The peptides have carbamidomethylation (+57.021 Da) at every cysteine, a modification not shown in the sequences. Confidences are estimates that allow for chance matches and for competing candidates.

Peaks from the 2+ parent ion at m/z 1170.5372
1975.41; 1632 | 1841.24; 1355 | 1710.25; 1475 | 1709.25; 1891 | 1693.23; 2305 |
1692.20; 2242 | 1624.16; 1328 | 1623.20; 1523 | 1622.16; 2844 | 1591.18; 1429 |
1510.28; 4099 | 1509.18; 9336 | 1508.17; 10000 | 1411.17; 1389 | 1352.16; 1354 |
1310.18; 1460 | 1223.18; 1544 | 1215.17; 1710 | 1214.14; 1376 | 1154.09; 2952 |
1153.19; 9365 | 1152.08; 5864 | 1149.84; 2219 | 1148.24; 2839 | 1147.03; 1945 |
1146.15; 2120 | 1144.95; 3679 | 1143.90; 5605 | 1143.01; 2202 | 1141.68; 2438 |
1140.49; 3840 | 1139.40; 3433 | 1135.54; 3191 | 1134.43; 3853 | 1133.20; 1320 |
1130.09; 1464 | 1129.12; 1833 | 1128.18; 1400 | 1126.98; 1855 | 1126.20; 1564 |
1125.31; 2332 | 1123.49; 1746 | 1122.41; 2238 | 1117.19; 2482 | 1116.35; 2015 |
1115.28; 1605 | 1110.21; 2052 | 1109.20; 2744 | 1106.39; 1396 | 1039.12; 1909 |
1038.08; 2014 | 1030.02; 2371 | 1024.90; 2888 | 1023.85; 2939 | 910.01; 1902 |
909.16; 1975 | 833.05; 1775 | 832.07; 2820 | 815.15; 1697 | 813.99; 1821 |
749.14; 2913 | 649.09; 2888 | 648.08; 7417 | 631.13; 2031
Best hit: PAIFAMSNPTSNAECTPADAFK
Estimated probability: 99%
Runners-up: n/a
PTMs: only the fixed ones | Theoretical neutral mass: 2339.0562 Da | Bonds covered: 9 of 21 | Neutral mass: 2339.060 Da | Residues the ladder does not order: P1-M6, S7-N8, P9-T10, P17-K22
Peak assignments: 631.13 b6 | 648.08 y6 | 649.09 y6 isotope | 749.14 y7 | 832.07 b8 | 833.05 b8 isotope | 909.16 y8 | 1038.08 y9 | 1109.20 y10 | 1110.21 y10 isotope | 1117.19 b11 | 1223.18 y11 | 1310.18 y12

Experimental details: Peptides were produced with trypsin as the protease. Dissociation method: CID. Fragment m/z values are accurate only to about 0.5.